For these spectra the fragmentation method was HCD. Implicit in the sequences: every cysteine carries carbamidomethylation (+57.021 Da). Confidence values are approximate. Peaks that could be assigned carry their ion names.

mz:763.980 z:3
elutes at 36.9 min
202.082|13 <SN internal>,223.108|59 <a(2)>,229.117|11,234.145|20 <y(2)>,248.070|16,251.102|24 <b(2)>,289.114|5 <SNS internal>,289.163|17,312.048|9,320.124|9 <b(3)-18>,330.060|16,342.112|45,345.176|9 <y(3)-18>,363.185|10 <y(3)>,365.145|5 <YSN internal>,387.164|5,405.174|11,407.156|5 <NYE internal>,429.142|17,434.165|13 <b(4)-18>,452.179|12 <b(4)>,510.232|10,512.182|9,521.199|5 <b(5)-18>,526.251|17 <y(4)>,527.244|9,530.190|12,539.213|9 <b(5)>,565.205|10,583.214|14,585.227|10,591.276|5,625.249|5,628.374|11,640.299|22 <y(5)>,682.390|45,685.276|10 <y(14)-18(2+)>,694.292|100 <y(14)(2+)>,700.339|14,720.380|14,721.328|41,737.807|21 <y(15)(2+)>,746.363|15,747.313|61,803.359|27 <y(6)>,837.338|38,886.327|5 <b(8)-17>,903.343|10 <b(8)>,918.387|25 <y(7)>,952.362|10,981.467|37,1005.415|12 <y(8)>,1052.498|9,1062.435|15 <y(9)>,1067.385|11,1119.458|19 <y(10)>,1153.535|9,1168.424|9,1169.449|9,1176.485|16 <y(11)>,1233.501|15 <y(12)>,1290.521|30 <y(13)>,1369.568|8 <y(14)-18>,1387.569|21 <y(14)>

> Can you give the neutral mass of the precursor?
With 1.00728 as the proton mass, (m/z − 1.00728) × 3 = 2288.918 Da.

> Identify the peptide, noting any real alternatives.
SYSNSYNSPGGGGGSDYNYESK [0.99]